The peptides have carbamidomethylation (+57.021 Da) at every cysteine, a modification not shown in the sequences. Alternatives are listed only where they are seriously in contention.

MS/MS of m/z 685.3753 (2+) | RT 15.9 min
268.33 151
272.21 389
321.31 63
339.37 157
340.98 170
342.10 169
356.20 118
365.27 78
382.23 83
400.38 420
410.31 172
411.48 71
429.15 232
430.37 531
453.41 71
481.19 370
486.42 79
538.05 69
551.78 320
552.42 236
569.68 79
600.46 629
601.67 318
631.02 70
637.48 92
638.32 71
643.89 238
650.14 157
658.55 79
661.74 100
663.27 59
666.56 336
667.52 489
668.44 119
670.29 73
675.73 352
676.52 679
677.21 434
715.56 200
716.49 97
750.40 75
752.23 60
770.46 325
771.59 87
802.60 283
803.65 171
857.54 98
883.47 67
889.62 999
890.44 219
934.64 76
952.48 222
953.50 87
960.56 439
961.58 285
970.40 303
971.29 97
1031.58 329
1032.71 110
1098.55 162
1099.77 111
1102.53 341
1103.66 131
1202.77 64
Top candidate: APVAAASSDSIKPR
P(correct): 0.99
Share of listed intensity explained: 64%; Bond coverage: 11 of 13; Neutral mass: 1368.736 Da
Fragment ions:
* 889.62 = y8
* 676.52 = precursor-H2O 2+
* 600.46 = y5
* 960.56 = y9
* 400.38 = y3
* 272.21 = y2
* 481.19 = b6
* 1102.53 = y11
* 1031.58 = y10
* 770.46 = b9
* 551.78 = y11 2+
* 970.40 = b11
* 961.58 = y9 isotope
* 802.60 = y7
* 952.48 = b11-H2O
* 890.44 = y8 isotope
* 715.56 = y6
* 410.31 = b5
* 803.65 = y7 isotope
* 1098.55 = b12
* 650.14 = y13 2+
* 339.37 = b4
* 268.33 = b3
* 1103.66 = y11 isotope
* 1032.71 = y10 isotope
* 857.54 = b10
* 971.29 = b11 isotope
* 716.49 = y6 isotope
* 637.48 = b8-H2O
* 953.50 = b11-H2O isotope
* 771.59 = b9 isotope
* 382.23 = a5 or y3-H2O
* 453.41 = a6
* 321.31 = b4-H2O
* 752.23 = b9-H2O

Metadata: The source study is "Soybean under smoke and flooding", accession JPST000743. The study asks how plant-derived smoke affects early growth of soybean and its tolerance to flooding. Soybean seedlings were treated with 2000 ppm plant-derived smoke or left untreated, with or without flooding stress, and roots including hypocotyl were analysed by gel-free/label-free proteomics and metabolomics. Experimental condition: organism: Glycine max. The sample was digested using trypsin. Analysis was carried out on LTQ Orbitrap. The fragment scans are low resolution (about ±0.5 m/z).